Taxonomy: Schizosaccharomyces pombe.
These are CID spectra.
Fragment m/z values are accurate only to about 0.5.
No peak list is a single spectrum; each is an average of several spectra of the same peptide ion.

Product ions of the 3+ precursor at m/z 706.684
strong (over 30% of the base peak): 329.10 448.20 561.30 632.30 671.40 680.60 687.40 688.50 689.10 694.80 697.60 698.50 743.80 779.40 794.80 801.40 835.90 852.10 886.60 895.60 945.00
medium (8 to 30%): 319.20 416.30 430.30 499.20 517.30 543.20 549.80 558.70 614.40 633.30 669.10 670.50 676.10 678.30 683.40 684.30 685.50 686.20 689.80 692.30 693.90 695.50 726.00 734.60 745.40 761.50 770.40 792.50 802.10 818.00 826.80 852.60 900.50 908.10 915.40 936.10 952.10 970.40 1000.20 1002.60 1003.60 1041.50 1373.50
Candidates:
#1 NDVSTPAGC(+57.02)TISGLLALEDGK (confidence 99%)
Modifications: carbamidomethylation on C9; Molecular formula: C88H148N24O34S; Monoisotopic mass: 2117.0310 Da; Backbone bonds with an ion: 12 of 20; Order not shown by the fragments: N1-D2, P6-G8, C9-I11, G13-L14, D19-K21
Peak assignments:
- 319.20: y3
- 448.20: y4
- 561.30: y5
- 632.30: y6
- 745.40: y7
- 915.40: y9
- 1002.60: y10
- 689.10: y13(2+)
- 801.40: y16(2+)
- 852.10: y17(2+)
- 895.60: y18(2+)
- 945.00: y19(2+)
- 329.10: b3
- 416.30: b4
- 517.30: b5
- 1373.50: b14
- 687.40: b14(2+)
- 743.80: b15(2+)
- 779.40: b16(2+)
- 835.90: b17(2+)
- 900.50: b18(2+)
- 792.50: y16-18(2+)
- 936.10: y19-18(2+)
- 499.20: b5-18
- 678.30: b14-18(2+)
- 770.40: b16-18(2+)
- 558.70: b11(2+) or y11(2+)
- 614.40: b6 or y6-18
- 633.30: y6 isotope
- 1003.60: y10 isotope